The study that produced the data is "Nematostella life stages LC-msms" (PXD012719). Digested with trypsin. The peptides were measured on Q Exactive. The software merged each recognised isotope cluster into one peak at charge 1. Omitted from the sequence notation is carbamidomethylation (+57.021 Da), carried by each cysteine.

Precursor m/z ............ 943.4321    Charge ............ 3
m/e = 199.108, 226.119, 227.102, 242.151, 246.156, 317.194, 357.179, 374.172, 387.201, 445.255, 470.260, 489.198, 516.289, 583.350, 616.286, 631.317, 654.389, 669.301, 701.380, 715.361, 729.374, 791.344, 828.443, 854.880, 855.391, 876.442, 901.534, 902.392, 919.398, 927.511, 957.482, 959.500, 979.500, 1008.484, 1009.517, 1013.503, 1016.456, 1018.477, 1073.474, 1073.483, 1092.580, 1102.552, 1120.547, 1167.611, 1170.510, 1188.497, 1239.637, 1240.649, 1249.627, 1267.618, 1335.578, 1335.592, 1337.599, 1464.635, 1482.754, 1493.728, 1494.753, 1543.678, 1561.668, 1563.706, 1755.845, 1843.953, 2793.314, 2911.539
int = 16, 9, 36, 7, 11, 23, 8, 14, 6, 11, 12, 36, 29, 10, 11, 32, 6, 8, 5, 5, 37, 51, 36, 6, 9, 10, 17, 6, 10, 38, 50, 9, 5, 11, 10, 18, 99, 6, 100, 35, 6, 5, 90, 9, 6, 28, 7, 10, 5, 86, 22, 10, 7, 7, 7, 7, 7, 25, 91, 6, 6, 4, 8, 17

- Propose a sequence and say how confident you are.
  IMFSHLVEYFPEFDGPQCDAQAAR, near certain

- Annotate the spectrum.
  y2 246.156 | y3 317.194 | y4 445.255 | y5 516.289 | y6 631.317 | y7 791.344 | y8 919.398 | y9 1016.456 | y10 1073.483 | y11 1188.497 | y12 1335.578 | y13 1464.635 | y14 1561.668 | y15 2+ 854.880 | b5 616.286 | b6 729.374 | b7 828.443 | b8 957.482 | b9 1120.547 | b10 1267.618 | b12 1493.728 | y8-NH3 902.392 | y11-H2O 1170.510 | y14-H2O 1543.678 | b9-H2O 1102.552 | b10-H2O 1249.627 | a6 701.380 | PE-CO internal 199.108 | PQ internal 226.119 | PE internal 227.102 | FPE internal 374.172 | PEFD internal 489.198

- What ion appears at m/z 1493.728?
  m/z 1493.728 represents b12, namely the first 12 residues (IMFSHLVEYFPE), charge 1+.

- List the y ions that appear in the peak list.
  y2, y3, y4, y5, y6, y7, y8, y9, y10, y11, y12, y13, y14 and y15.

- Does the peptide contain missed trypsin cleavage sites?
  None were missed.

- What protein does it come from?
  Guanine nucleotide-binding protein subunit alpha (NEMVEDRAFT_v1g242737, A7S470), residues 277 to 300.